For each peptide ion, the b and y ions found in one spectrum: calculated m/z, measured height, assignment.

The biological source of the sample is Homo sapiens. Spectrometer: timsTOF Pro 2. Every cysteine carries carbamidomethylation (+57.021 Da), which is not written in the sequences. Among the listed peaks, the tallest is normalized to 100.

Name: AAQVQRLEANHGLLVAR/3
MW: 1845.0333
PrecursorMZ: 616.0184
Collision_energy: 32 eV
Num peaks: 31
271.140 29 b3
327.688 34 b6^2+
345.224 10 y3
370.208 16 b4
383.240 25 y7^2+
384.230 21 b7^2+
440.262 31 y8^2+
448.751 35 b8^2+
458.309 23 y4
475.780 28 y9^2+
484.270 14 b9^2+
540.301 15 y10^2+
571.393 38 y5
596.844 30 y11^2+
609.821 15 b11^2+
628.414 100 y6
638.331 20 b12^2+
654.368 9 b6
674.894 12 y12^2+
694.873 13 b13^2+
738.923 24 y13^2+
765.473 15 y7
767.452 4 b7
788.458 31 y14^2+
852.487 4 y15^2+
879.516 6 y8
888.005 21 y16^2+
896.495 39 b8
950.553 17 y9
1081.575 30 b10
1192.680 16 y11

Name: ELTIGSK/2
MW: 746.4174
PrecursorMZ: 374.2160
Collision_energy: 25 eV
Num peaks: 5
234.145 84 y2
291.166 100 y3
404.250 84 y4
505.298 87 y5
618.382 71 y6

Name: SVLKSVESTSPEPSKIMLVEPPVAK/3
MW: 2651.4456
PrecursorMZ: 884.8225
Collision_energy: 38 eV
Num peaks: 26
300.192 78 b3
414.271 11 y4
415.735 69 b8^2+
511.324 100 y5
558.301 39 b11^2+
614.387 26 b6
640.366 10 y6
704.915 45 y13^2+
739.435 53 y7
778.912 19 b15^2+
817.963 11 y15^2+
830.462 22 b8
835.454 24 b16^2+
912.003 25 y17^2+
957.516 12 b18^2+
983.559 10 y9
1018.542 40 b10
1020.040 42 y19^2+
1069.574 64 y20^2+
1071.572 13 b20^2+
1113.090 25 y21^2+
1177.138 10 y22^2+
1233.680 40 y23^2+
1244.637 63 b12
1253.677 10 b24^2+
1311.771 12 y12

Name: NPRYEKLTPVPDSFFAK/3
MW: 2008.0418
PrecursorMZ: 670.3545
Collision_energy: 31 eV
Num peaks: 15
365.218 52 y3
368.204 36 b3
406.203 100 y7^2+
451.248 50 b7^2+
501.772 90 b8^2+
504.263 45 y9^2+
531.267 59 b4
554.787 84 y10^2+
599.833 48 b10^2+
660.310 17 b5
675.377 45 y12^2+
788.405 62 b6
811.398 17 y7
1007.520 64 y9
1198.658 17 b10

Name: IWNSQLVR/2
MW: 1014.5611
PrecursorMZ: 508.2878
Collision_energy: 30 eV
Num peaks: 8
274.187 12 y2
300.171 4 b2
414.214 16 b3
501.246 13 b4
515.330 15 y4
602.362 5 y5
716.405 100 y6
902.484 13 y7

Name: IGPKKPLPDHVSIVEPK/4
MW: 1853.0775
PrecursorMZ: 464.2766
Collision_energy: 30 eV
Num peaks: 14
244.166 47 y2
373.208 13 y3
454.764 42 y8^2+
472.277 30 y4
524.355 43 b5
542.319 55 b10^2+
585.361 46 y5
591.853 53 b11^2+
621.408 14 b6
635.369 100 b12^2+
672.393 28 y6
691.911 37 b13^2+
771.461 13 y7
1083.631 17 b10

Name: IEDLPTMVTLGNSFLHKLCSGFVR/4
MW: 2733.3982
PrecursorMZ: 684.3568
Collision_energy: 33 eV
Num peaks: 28
243.134 13 b2
358.161 71 b3
419.716 59 y7^2+
471.245 33 b4
478.277 31 y4
483.763 40 y8^2+
552.293 62 y9^2+
565.309 35 y5
568.298 31 b5
608.835 13 y10^2+
669.345 65 b6
682.369 28 y11^2+
725.340 32 y6
725.885 83 y12^2+
782.906 38 y13^2+
800.386 26 b7
811.417 65 y14^2+
838.424 58 y7
867.959 13 y15^2+
918.483 54 y16^2+
966.519 76 y8
968.017 64 y17^2+
1033.537 32 y18^2+
1103.578 13 y9
1113.586 74 b10
1132.588 100 y20^2+
1216.662 17 y10
1450.762 13 y12

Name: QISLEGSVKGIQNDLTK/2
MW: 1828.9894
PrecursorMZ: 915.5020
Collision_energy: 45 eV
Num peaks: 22
242.150 30 b2
248.160 74 y2
329.182 21 b3
361.245 14 y3
476.271 92 y4
571.309 29 b5
590.314 14 y5
628.330 70 b6
715.362 100 b7
718.373 52 y6
888.479 58 y8
999.547 84 b10
1016.573 51 y9
1112.631 34 b11
1115.642 15 y10
1202.674 14 y11
1240.690 14 b12
1259.695 14 y12
1354.733 29 b13
1388.738 14 y13
1501.822 30 y14
1588.854 34 y15

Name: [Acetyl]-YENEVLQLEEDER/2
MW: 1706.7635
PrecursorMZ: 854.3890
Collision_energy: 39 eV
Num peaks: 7
419.188 89 y3
677.278 18 b5
790.358 100 y6
790.362 94 b6
918.416 51 y7
918.420 50 b7
1404.617 15 b11

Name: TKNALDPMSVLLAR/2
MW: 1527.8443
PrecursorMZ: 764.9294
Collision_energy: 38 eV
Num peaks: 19
230.150 72 b2
246.156 18 y2
344.193 8 b3
359.240 21 y3
415.230 20 b4
528.314 19 b5
571.393 18 y5
643.341 59 b6
658.425 43 y6
789.465 23 y7
871.434 33 b8
886.518 64 y8
1001.545 100 y9
1057.535 9 b10
1114.629 29 y10
1170.619 8 b11
1185.666 41 y11
1283.703 25 b12
1299.709 40 y12

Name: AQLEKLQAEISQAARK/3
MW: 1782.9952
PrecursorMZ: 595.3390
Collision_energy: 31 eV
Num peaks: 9
442.230 86 b4
573.347 91 y5
660.379 100 y6
683.409 79 b6
741.402 84 b14^2+
856.986 38 y15^2+
902.505 50 y8
973.543 88 y9
1101.601 18 y10

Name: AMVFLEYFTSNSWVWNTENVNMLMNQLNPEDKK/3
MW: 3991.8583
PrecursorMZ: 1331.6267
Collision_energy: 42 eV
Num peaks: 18
302.153 65 b3
390.235 42 y3
449.222 18 b4
562.306 18 b5
665.345 46 y11^2+
691.348 44 b6
787.887 46 y13^2+
1001.480 70 b8
1102.528 88 b9
1159.549 54 y19^2+
1209.083 81 y20^2+
1216.599 44 y10
1390.635 18 b12
1446.176 37 y24^2+
1496.700 100 y25^2+
1570.234 49 y26^2+
1651.766 75 y27^2+
1675.782 54 b14

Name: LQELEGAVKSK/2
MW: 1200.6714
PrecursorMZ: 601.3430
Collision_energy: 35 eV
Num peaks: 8
242.150 100 b2
362.240 31 y3
371.193 57 b3
532.345 25 y5
589.367 27 y6
718.409 11 y7
831.493 66 y8
960.536 25 y9

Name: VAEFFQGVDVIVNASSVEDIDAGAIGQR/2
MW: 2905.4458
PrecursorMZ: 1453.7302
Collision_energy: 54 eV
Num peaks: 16
360.199 53 y3
447.224 21 b4
544.320 42 y5
601.342 18 y6
672.379 19 y7
787.406 89 y8
878.441 40 b8
1092.536 21 b10
1144.559 19 y11
1205.620 93 b11
1304.688 18 b12
1330.660 18 y13
1417.692 40 y14
1418.731 63 b13
1488.729 100 y15
1489.769 37 b14